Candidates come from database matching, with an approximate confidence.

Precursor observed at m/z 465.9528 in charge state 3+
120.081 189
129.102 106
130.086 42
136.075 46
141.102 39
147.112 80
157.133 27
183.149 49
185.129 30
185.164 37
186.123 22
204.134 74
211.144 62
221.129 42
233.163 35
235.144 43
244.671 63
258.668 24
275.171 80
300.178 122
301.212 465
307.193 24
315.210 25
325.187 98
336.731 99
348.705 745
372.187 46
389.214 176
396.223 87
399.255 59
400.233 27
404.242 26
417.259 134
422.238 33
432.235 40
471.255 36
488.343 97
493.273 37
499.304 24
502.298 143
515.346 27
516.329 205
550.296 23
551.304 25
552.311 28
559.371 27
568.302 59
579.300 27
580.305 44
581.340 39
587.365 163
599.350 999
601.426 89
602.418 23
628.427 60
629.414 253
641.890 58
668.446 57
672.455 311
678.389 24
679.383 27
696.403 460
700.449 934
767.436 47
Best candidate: LFRVIAPPLNAGK
Estimated confidence: firm, 99%
Mass error: -2.3 ppm
Share of listed intensity explained: 77%
Bond coverage: 11 of 12
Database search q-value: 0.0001
Organism: Homo sapiens
Neutral mass: 1394.837 Da
Order not fixed by the main ion series: F2-R3
Peak identities:
120.081 189 immonium F
129.102 106 y1-H2O
130.086 42 y1-NH3
136.075 46 unassigned
141.102 39 unassigned
147.112 80 y1
157.133 27 internal-IA-CO
183.149 49 internal-PL-CO
185.129 30 internal-IA
185.164 37 unassigned
186.123 22 y2-H2O
204.134 74 y2
211.144 62 internal-PL
221.129 42 unassigned
233.163 35 a2
235.144 43 unassigned
244.671 63 unassigned
258.668 24 b4(2+)
275.171 80 y3
300.178 122 y6(2+)
301.212 465 unassigned
307.193 24 unassigned
315.210 25 b5(2+)
325.187 98 internal-PLN
336.731 99 unassigned
348.705 745 y7(2+)
372.187 46 y4-NH3
389.214 176 y4
396.223 87 internal-PLNA
399.255 59 b7(2+)
400.233 27 b3-NH3
404.242 26 unassigned
417.259 134 b3
422.238 33 internal-PPLN
432.235 40 unassigned
471.255 36 unassigned
488.343 97 unassigned
493.273 37 internal-PPLNA
499.304 24 b4-NH3
502.298 143 y5
515.346 27 unassigned
516.329 205 b4
550.296 23 internal-PPLNAG
551.304 25 unassigned
552.311 28 unassigned
559.371 27 unassigned
568.302 59 unassigned
579.300 27 unassigned
580.305 44 unassigned
581.340 39 unassigned
587.365 163 unassigned
599.350 999 y6
601.426 89 unassigned
602.418 23 unassigned
628.427 60 unassigned
629.414 253 b5
641.890 58 y12(2+)
668.446 57 unassigned
672.455 311 a6
678.389 24 unassigned
679.383 27 unassigned
696.403 460 y7
700.449 934 b6
767.436 47 y8

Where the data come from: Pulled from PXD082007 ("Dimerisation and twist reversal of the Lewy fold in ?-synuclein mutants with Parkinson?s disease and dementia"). Sample organism: Homo sapiens. Sarkosyl-insoluble pellets dissolved in hexafluoroisopropanol, dried, reduced/alkylated in urea, digested with Lys-C then trypsin, desalted on C18/Poros R3 stage tips; label-free LC-MS/MS on Q Exactive Plus Orbitrap. Sample details: material: brain; extract: sarkosyl-insoluble fraction; method: label-free LC-MS/MS, Q Exactive Plus. Proteins were proteolysed with trypsin. Fragment ions were generated by HCD.